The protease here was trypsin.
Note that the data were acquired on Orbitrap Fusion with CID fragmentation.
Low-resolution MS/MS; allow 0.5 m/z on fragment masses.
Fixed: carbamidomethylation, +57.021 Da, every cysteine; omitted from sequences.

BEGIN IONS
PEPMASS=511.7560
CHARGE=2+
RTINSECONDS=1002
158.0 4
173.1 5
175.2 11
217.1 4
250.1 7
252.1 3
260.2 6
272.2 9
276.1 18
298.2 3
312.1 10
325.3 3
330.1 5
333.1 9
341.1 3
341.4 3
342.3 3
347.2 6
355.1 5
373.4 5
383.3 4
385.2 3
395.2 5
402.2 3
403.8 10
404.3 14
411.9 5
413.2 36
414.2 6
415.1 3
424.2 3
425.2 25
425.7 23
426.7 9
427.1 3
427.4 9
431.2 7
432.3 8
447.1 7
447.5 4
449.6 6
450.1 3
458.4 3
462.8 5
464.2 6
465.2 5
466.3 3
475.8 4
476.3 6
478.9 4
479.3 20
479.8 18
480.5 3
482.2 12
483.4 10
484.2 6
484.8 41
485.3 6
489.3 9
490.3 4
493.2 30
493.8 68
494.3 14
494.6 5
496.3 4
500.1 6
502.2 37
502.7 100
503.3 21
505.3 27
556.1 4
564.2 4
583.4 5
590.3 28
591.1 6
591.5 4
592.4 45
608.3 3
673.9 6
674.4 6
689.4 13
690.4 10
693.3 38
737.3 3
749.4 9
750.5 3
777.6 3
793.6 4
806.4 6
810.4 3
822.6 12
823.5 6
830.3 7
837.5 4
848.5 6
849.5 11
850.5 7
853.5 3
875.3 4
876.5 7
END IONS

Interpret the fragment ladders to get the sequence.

Since the precursor at m/z 511.7560 has charge 2+, its neutral mass is 1021.497 Da.

The y series goes from the C-terminus, and its starting value is water plus a proton (19.018):
y1 175.2: +156.2 = R
y2 276.1: +100.9 = T
y3 404.3: +128.2 = K/Q
y4 505.3: +101.0 = T
y5 592.4: +87.1 = S
y6 693.3: +100.9 = T
y7 806.4: +113.1 = L/I
Remainder from the last y ion to MH+: 216.1 = a gap (could be D + T, or E + S, in either order)

b series, read from the N-terminus, starting from a proton (1.007):
b2 217.1: +216.1 = a gap (could be D + T, or E + S, in either order)
b4 431.2: +214.1 = a gap (could be D + V, or L/I + T, in either order)
b(n) 848.5: +417.3 = an unassigned stretch
Mass difference, last b ion to MH+ minus H2O: 156.0 = R

What the steps support is <gap 216.1>LTST(K/Q)TR; they leave the rest open. Any L could be I.

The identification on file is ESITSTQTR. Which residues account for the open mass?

Gap 216.1 -> ES (216.075)
Whole peptide: calculated 1021.504 Da, measured 1021.497.

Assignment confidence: near certain
Matched peaks:
| m/z | ion |
|---|---|
| 175.2 | y1 |
| 217.1 | b2 |
| 276.1 | y2 |
| 312.1 | b3-H2O |
| 403.8 | y7++ |
| 404.3 | y3 |
| 413.2 | b4-H2O |
| 414.2 | b4-H2O M+1 |
| 431.2 | b4 |
| 502.7 | p-H2O++ |
| 505.3 | y4 |
| 592.4 | y5 |
| 693.3 | y6 |
| 806.4 | y7 |
| 830.3 | b8-H2O |
| 848.5 | b8 |